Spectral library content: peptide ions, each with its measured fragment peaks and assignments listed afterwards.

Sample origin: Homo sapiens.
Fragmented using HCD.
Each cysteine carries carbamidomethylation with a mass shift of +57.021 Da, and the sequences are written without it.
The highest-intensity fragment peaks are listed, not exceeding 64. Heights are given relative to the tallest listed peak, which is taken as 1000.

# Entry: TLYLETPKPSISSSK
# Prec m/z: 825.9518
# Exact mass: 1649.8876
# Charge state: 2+
110.072 [115] / 114.864 [30] /
120.081 [151] / 123.918 [34] /
129.102 [410] y_1-H2O / 130.086 [67] y_1-NH3 /
133.086 [50] / 136.076 [664] immonium Y /
147.113 [114] y_1 / 171.113 [66] /
173.128 [94] internal-SI-CO / 175.118 [119] /
187.144 [589] a_2 / 201.124 [65] internal-SI /
210.080 [73] / 215.139 [701] b_2 /
226.082 [72] / 226.155 [133] internal-PK /
227.201 [503] / 234.145 [137] y_2 /
237.621 [54] / 243.109 [297] /
243.132 [73] internal-LE / 249.159 [131] internal-LY-CO /
250.988 [53] / 255.231 [70] /
263.332 [55] / 277.155 [237] internal-LY /
333.179 [91] / 342.178 [133] /
345.987 [62] / 378.204 [705] b_3 /
408.208 [138] y_4 / 408.294 [66] /
491.286 [70] b_4 / 508.256 [67] /
516.300 [77] / 580.810 [135] y_11²⁺ /
602.313 [96] b_5-H2O / 637.355 [306] y_12²⁺ /
663.337 [90] / 663.944 [74] /
675.840 [91] / 703.372 [131] b_6-H2O /
705.378 [662] y_7 / 718.890 [622] y_13²⁺ /
744.353 [75] / 816.937 [267] parent-H2O²⁺ /
831.381 [83] / 833.463 [111] /
836.417 [81] / 907.419 [76] /
930.529 [1000] y_9 / 988.519 [88] /
992.502 [246] / 1009.535 [98] /
1031.576 [577] y_10 / 1106.545 [102] /
1142.599 [135] y_11-H2O / 1160.620 [503] y_11 /
1273.704 [236] y_12 / 1371.031 [88] /
1436.764 [118] y_13
How sure: 99%